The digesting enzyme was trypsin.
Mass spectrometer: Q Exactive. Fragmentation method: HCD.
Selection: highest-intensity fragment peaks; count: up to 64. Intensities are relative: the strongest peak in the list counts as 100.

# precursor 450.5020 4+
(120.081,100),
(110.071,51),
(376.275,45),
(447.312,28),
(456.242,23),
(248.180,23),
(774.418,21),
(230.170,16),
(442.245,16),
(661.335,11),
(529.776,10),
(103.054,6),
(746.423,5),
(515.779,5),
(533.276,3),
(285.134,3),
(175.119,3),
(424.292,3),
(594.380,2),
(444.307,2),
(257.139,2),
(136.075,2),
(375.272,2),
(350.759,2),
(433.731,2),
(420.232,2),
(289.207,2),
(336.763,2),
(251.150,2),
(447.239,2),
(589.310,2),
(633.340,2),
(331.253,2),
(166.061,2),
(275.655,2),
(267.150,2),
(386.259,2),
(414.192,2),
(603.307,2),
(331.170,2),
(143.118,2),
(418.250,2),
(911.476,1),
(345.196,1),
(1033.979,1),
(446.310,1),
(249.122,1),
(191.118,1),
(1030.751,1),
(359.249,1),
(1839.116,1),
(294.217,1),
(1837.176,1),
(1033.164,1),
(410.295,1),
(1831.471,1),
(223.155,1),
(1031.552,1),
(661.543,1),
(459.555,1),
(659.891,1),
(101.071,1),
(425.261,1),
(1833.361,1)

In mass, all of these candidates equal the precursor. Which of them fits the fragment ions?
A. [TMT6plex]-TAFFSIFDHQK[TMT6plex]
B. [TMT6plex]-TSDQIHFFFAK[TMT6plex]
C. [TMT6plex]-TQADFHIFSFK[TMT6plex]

Answer: B, [TMT6plex]-TSDQIHFFFAK[TMT6plex]. Match counts for b and y ions: 1 for A, 11 for B and 1 for C.

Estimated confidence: very high, 99%
Assigned peaks: y1 376.275 | y2 447.312 | y3 594.380 | b2 418.250 | b3 533.276 | b4 661.335 | b5 774.418 | b6 911.476 | b6++ 456.242 | b7++ 529.776 | b8++ 603.307 | y1-NH3 359.249 | b6-H2O++ 447.239 | a4 633.340 | a5 746.423 | int IH-CO 223.155 | int IH 251.150 | int HF-CO 257.139 | int HF 285.134 | immonium Q 101.071 | immonium H 110.071 | immonium F 120.081 | tag ion 230.170